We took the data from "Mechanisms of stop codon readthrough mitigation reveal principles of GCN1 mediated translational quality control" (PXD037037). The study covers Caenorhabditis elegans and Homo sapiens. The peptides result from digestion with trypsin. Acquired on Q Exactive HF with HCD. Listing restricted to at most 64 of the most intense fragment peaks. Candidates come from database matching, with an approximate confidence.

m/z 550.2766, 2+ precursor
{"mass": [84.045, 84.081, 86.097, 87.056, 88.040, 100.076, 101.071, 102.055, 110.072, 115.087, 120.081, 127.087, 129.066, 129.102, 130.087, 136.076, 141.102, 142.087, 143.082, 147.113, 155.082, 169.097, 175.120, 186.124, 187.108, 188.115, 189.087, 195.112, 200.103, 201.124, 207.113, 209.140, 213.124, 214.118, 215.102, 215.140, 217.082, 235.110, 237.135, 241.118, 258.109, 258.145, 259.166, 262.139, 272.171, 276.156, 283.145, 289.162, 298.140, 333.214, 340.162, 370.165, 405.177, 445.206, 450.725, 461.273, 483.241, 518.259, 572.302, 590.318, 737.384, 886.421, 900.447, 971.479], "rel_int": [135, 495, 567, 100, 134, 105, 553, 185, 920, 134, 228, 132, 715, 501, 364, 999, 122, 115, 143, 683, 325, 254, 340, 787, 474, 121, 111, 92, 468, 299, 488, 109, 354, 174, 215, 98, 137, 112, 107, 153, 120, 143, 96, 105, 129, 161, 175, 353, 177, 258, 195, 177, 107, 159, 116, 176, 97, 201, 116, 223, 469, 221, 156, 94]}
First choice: GAAYFEQK[Carboxymethyl]K 0.75
Annotated peaks:
84.045,imm(E-H2O)
84.081,imm(K-NH3)
101.071,a2
102.055,imm(E)
120.081,imm(F)
129.066,b2
129.102,y1-H2O
130.087,y1-NH3
136.076,imm(Y)
147.113,y1
200.103,b3
333.214,y2
405.177,int FEQ
450.725,y6++
461.273,y3
572.302,y4-H2O
590.318,y4
737.384,y5
900.447,y6
971.479,y7